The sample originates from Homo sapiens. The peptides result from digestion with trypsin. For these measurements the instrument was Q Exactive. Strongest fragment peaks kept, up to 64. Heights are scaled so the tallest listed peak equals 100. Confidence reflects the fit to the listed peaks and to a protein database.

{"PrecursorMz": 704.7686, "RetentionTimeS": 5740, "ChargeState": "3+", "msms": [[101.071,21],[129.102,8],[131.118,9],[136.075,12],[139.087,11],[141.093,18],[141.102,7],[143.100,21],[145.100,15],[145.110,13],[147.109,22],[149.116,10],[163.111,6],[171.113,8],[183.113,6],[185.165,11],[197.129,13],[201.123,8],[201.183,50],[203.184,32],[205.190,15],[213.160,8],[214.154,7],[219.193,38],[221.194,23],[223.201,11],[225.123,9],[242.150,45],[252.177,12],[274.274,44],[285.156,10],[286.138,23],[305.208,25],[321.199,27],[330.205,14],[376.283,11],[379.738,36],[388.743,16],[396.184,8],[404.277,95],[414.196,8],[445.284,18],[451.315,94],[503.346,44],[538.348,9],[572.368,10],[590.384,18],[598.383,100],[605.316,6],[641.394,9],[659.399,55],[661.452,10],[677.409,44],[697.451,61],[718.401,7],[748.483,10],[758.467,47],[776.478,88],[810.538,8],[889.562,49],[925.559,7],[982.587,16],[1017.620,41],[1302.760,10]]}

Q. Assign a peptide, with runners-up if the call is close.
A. [iTRAQ8plex]-VVSSVLQLGN[Deamidated]IVFK[iTRAQ8plex]
Confidence: confident

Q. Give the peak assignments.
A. {"Q immonium": 101.07, "int(LG)": 171.11, "int(VL-CO)": 185.17, "int(VL)": 213.16, "int(LQ-CO)": 214.15, "int(LQ)": 242.15, "int(LGN[Deamidated])": 286.14, "a(1)": 376.28, "b(1)": 404.28, "int(QLGN[Deamidated])": 414.20, "y(1)": 451.32, "b(2)": 503.35, "b(3)-H2O": 572.37, "b(3)": 590.38, "y(2)": 598.38, "b(4)-H2O": 659.40, "b(4)": 677.41, "y(3)": 697.45, "a(5)": 748.48, "b(5)-H2O": 758.47, "b(5)": 776.48, "y(4)": 810.54, "b(6)": 889.56, "y(5)": 925.56, "y(6)": 982.59, "b(7)": 1017.62, "b(10)": 1302.76}

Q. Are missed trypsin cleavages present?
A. Missed sites: 0.